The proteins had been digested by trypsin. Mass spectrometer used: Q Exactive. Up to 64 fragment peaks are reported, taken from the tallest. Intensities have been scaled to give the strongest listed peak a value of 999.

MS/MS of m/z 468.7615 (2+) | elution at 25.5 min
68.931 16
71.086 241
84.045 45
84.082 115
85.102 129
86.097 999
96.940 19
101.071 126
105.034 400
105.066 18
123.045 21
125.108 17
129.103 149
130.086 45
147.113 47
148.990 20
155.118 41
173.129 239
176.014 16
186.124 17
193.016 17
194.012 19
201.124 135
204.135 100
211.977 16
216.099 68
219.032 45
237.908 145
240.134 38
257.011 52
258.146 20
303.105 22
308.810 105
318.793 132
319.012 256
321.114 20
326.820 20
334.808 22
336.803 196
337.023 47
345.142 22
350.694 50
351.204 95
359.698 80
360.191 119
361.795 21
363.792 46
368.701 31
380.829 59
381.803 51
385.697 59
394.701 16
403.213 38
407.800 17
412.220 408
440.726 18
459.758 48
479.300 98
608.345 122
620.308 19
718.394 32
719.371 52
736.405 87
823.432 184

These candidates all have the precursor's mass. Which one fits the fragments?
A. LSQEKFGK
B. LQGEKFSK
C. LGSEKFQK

Candidate A.

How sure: firm
Fragment ions: 84.045 is imm. E-H2O; 84.082 is imm. K-NH3; 86.097 is imm. L/I; 101.071 is imm. Q; 129.103 is y1-H2O; 130.086 is y1-NH3; 147.113 is y1; 173.129 is a2; 186.124 is y2-H2O; 201.124 is b2; 204.135 is y2; 216.099 is internal SQ; 240.134 is internal EK-H2O; 258.146 is internal EK; 345.142 is internal SQE; 351.204 is y3; 359.698 is y6-H2O²⁺; 360.191 is y6-NH3²⁺; 368.701 is y6²⁺; 403.213 is y7-H2O²⁺; 412.220 is y7²⁺; 459.758 is precursor-H2O²⁺; 479.300 is y4; 608.345 is y5; 718.394 is y6-H2O; 719.371 is y6-NH3; 736.405 is y6; 823.432 is y7